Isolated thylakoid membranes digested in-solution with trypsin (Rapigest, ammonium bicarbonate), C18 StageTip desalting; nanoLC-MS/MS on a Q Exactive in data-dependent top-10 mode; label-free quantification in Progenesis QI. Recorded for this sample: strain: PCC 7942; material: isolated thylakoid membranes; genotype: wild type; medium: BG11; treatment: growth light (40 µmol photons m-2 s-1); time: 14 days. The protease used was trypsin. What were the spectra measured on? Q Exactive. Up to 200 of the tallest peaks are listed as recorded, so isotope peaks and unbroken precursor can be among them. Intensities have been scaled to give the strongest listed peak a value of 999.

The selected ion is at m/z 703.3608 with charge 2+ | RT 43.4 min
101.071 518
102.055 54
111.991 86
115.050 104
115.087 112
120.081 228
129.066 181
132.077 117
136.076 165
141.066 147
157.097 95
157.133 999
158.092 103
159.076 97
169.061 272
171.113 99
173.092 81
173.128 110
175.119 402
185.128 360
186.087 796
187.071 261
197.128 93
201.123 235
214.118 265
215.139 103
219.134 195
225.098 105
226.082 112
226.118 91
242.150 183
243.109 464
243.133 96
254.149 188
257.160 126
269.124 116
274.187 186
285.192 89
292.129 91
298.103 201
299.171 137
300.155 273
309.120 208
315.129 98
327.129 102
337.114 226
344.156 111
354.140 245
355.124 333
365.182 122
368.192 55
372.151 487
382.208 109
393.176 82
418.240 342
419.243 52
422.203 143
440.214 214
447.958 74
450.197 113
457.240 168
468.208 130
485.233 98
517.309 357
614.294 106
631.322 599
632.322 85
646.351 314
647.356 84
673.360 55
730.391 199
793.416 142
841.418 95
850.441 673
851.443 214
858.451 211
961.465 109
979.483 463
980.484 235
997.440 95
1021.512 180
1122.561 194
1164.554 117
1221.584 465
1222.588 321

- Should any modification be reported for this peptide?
  No, there is none to report.

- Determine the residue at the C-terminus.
  Arginine, symbol R.

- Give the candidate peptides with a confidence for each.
  ALGGQEGFEVGSVR
Confidence: 99%
Alternative assignments: none found

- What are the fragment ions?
  175.119 y1+, 274.187 y2+, 418.240 y4+, 517.309 y5+, 646.351 y6+, 793.416 y7+, 850.441 y8+, 979.483 y9+, 1164.554 y11+, 1221.584 y12+, 185.128 b2+, 242.150 b3+, 299.171 b4+, 158.092 y1-NH3+, 257.160 y2-NH3+, 961.465 y9-H2O+, 157.133 a2+, 243.109 internal-GGQ, 315.129 internal-GQE, 372.151 internal-GGQE, 101.071 immonium Q, 102.055 immonium E, 120.081 immonium F, 419.243 y4+ 13C, 647.356 y6+ 13C, 851.443 y8+ 13C, 980.484 y9+ 13C, 1222.588 y12+ 13C

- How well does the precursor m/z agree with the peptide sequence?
  Calc. m/z 703.3571, error +5.2 ppm.

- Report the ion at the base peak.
  m/z 157.133, ion a2+, the first 2 residues (AL), charge 1+, minus CO.

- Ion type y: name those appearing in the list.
  y1, y2, y4, y5, y6, y7, y8, y9, y11 and y12.